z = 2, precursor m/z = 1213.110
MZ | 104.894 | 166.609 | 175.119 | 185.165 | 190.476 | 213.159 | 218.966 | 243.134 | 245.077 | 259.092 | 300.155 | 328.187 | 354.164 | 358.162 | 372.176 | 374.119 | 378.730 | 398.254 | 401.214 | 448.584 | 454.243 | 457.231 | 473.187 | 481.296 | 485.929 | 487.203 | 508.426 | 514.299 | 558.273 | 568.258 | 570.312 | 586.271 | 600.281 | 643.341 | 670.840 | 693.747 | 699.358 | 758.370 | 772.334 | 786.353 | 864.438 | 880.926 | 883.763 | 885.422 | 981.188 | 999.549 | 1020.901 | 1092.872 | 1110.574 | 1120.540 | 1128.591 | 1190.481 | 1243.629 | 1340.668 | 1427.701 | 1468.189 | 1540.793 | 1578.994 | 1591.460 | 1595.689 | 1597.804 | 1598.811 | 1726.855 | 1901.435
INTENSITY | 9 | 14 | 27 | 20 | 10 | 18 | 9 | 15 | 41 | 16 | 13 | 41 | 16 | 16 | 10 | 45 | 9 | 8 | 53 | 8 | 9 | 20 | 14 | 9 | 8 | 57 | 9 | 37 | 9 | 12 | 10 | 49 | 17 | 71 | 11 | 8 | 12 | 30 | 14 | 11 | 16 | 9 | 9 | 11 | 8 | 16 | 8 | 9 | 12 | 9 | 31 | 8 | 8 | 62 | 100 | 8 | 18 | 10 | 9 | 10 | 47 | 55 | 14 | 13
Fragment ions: {"y1": 175.12, "y3": 401.21, "y4": 514.30, "y5": 643.34, "y6": 758.37, "y8": 999.55, "y9": 1128.59, "y10": 1243.63, "y11": 1340.67, "y11^2+": 670.84, "y12": 1427.70, "y13": 1540.79, "y14": 1597.80, "y15": 1726.86, "b2": 213.16, "b3": 328.19, "b4": 457.23, "b5": 586.27, "b6": 699.36, "b8": 885.42, "y9-H2O": 1110.57, "b5-H2O": 568.26, "a2": 185.17, "internal-EL": 243.13, "internal-DE": 245.08, "internal-EE": 259.09, "internal-LEG": 300.16, "internal-EEL-H2O": 354.16, "internal-LDE": 358.16, "internal-EEL": 372.18, "internal-DEE": 374.12, "internal-LDEE": 487.20, "y14 isotope": 1598.81}
Proposed sequence: VLDEELEGISPDELKDELPER
Match confidence: 0.99
Intensity explained: 76%; Neutral mass: 2424.205 Da; Order not shown by the fragments: V1-L2, L14-K15, P19-E20

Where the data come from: In terms of species, the sample is from Homo sapiens. Experimental condition: clinical group: histologically normal; time: adult; material: lung; extract: basic reversed-phase peptide fractionation; method: basic reversed-phase fractionation, LTQ Orbitrap Velos; fraction: 21. How were the ions fragmented? By HCD.